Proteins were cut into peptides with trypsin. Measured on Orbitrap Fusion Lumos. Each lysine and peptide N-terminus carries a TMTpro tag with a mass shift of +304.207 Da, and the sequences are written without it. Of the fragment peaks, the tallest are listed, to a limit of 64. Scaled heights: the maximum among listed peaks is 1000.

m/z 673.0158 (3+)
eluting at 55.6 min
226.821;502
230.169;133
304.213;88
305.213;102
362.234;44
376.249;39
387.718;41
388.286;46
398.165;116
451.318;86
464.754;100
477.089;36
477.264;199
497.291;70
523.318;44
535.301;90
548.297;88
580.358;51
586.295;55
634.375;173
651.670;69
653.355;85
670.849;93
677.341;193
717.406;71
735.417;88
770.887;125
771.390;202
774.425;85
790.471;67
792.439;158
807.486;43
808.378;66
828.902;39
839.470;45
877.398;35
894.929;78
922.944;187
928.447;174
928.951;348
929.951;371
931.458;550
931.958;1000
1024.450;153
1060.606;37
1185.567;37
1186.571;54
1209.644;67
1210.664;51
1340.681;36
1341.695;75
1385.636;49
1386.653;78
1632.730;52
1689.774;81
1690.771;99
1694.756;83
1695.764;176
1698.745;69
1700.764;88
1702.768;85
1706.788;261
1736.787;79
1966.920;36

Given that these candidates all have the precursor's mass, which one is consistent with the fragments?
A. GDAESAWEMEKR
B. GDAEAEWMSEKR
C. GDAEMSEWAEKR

C
Matching the b and y ions to the spectrum gives 8 for A, 8 for B and 12 for C.

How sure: confident
Peak identities:
304.213  y2(2+)
497.291  y5(2+)
1209.644  y7
1340.681  y8
670.849  y8(2+)
770.887  y10(2+)
362.234  b1
477.264  b2
548.297  b3
677.341  b4
808.378  b5
1024.450  b7
790.471  y4-17
877.398  b6-18
305.213  cleaved tag
771.390  y10(2+) iso1